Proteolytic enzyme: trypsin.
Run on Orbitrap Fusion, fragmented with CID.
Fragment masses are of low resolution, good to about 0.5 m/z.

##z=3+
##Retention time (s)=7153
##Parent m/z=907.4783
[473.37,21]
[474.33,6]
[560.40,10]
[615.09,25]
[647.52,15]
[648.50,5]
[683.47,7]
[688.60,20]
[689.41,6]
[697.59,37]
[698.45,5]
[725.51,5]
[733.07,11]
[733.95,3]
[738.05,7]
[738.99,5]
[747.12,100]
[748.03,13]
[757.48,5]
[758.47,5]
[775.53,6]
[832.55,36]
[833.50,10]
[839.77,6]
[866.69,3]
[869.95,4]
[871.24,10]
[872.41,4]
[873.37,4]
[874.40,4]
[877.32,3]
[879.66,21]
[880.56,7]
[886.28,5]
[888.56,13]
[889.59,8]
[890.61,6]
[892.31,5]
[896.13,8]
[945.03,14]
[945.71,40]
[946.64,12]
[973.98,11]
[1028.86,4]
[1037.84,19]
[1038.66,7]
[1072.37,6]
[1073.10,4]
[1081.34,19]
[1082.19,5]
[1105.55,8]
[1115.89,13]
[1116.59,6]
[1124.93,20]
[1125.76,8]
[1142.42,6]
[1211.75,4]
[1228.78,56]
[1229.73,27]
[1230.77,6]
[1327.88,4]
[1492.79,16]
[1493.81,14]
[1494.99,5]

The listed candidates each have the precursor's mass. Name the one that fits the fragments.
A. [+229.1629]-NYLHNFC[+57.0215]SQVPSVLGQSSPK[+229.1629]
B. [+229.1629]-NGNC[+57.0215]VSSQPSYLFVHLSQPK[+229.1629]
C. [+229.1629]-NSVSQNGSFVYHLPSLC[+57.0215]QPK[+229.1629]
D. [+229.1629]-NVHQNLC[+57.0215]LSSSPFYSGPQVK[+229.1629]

A, that is, [+229.1629]-NYLHNFC[+57.0215]SQVPSVLGQSSPK[+229.1629].

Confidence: confident
Interpreted peaks: 473.37: y2, 474.33: y2 iso1, 560.40: y3, 615.09: y10 2+, 647.52: y4, 648.50: y4 iso1, 697.59: b9 2+, 747.12: b10 2+, 775.53: y5, 832.55: y6, 833.50: y6 iso1, 879.66: b13-H2O 2+, 888.56: b13 2+, 945.03: b14 2+, 945.71: y7, 946.64: y7 iso1, 1037.84: b16 2+, 1081.34: b17 2+, 1115.89: b18-H2O 2+, 1124.93: b18 2+, 1211.75: y10-NH3, 1228.78: y10, 1229.73: y10 iso1, 1327.88: y11, 1492.79: b10, 1493.81: b10 iso1